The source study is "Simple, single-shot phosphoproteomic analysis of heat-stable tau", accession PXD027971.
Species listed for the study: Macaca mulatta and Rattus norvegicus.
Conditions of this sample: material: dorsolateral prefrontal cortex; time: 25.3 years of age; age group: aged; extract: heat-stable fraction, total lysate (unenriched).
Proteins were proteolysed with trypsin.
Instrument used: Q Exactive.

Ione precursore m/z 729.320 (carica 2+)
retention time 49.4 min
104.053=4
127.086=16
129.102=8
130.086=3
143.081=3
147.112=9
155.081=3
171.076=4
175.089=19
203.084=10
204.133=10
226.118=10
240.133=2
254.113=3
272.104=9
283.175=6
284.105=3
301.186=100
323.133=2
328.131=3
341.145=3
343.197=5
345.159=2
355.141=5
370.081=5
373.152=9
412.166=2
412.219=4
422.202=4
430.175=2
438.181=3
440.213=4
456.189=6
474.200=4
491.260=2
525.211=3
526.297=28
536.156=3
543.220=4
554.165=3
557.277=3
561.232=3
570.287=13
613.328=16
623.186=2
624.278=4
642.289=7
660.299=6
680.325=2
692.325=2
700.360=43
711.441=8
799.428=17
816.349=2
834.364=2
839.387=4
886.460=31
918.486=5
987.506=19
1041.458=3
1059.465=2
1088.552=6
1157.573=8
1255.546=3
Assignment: AMS[Phospho]TTSVSSPQPGK (prob. 0.99)
Monoisotopic mass: 1456.6269 Da
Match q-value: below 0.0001
Organism: Macaca mulatta
Residues the ladder does not order: A1-M2, P10-Q11
Fragment matches: y_1 147.112 | y_2 204.133 | y_3 301.186 | y_5 526.297 | y_6 613.328 | y_7 700.360 | y_8 799.428 | y_9 886.460 | y_10 987.506 | y_11 1088.552 | y_12 1255.546 | b_2 203.084 | b_3 370.081 | y_1-H2O 129.102 | y_1-NH3 130.086 | y_3-H2O 283.175 | y_4-NH3 412.219 | y_12-H3PO4 1157.573 | b_3-H3PO4 272.104 | b_4-H3PO4 373.152 | b_5-H3PO4 474.200 | b_5-H2O 554.165 | b_6-H3PO4 561.232 | b_7-H3PO4 660.299 | b_9-H3PO4 834.364 | b_11-H3PO4 1059.465 | a_2 175.089 | prec-H3PO4++ 680.325 | PG-CO internal 127.086 | PG internal 155.081 | PQ internal 226.118 | imm. M 104.053